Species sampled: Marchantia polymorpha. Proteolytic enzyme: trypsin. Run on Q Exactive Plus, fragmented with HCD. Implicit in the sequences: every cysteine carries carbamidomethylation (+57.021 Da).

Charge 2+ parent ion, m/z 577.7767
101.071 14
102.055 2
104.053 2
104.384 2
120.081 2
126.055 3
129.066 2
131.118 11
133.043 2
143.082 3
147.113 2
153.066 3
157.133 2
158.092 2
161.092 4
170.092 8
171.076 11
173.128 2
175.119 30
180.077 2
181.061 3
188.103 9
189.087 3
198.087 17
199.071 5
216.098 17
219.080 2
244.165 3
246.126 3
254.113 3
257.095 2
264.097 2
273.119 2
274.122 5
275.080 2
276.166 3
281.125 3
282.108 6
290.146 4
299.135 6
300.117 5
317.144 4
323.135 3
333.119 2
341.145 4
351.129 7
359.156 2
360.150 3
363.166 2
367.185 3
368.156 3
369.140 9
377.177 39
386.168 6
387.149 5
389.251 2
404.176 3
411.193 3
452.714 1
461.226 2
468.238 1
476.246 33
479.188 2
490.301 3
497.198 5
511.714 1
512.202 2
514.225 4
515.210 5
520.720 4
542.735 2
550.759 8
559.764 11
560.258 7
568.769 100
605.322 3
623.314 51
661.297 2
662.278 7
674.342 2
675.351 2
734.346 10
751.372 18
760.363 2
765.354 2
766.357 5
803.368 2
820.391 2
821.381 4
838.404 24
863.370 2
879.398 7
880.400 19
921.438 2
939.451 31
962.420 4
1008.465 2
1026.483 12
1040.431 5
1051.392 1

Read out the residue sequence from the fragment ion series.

The precursor ion at m/z 577.7767 carries charge 2+, so its neutral mass is 1153.539 Da.

Start at 19.018 (water plus a proton) and follow the y series from the C-terminus:
y1 175.119: +156.101 = R
y2 290.146: +115.027 = D
y3 377.177: +87.031 = S
y4 476.246: +99.069 = V
y5 623.314: +147.068 = F
y6 751.372: +128.058 = Q
y7 838.404: +87.032 = S
y8 939.451: +101.047 = T
y9 1026.483: +87.032 = S
Subtract the last y ion from the whole peptide (MH+): 128.06 = Q

b series (read from the N-terminus; start 1.007, a proton):
b2 216.098: +215.091 = maybe N + T, or Q + S; order not shown
b3 317.144: +101.046 = T
b4 404.176: +87.032 = S

QSTSQFVSDR matches; calculated mass 1153.536 Da.

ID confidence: 0.99
Fragment assignments:
  175.12 y_1
  290.15 y_2
  377.18 y_3
  476.25 y_4
  623.31 y_5
  751.37 y_6
  838.40 y_7
  939.45 y_8
  1026.48 y_9
  216.10 b_2
  317.14 b_3
  404.18 b_4
  158.09 y_1-NH3
  273.12 y_2-NH3
  360.15 y_3-NH3
  734.35 y_6-NH3
  367.19 y_6-H2O++
  820.39 y_7-H2O
  821.38 y_7-NH3
  411.19 y_7-NH3++
  921.44 y_8-H2O
  461.23 y_8-H2O++
  1008.47 y_9-H2O
  198.09 b_2-H2O
  199.07 b_2-NH3
  299.14 b_3-H2O
  300.12 b_3-NH3
  386.17 b_4-H2O
  387.15 b_4-NH3
  514.23 b_5-H2O
  515.21 b_5-NH3
  661.30 b_6-H2O
  662.28 b_6-NH3
  760.36 b_7-H2O
  962.42 b_9-H2O
  101.07 a_1
  188.10 a_2
  568.77 p-H2O++
  161.09 ST-CO internal
  171.08 ST-H2O internal
  189.09 ST internal
  363.17 SQF internal
  120.08 immonium F
Probably co-isolated: LCNCDTLTR (2+, m/z 576.76): b_2 274.12, y_2 276.17, y_3 389.25, y_4 490.30, y_5 605.32, y_6 765.35, y_7 879.40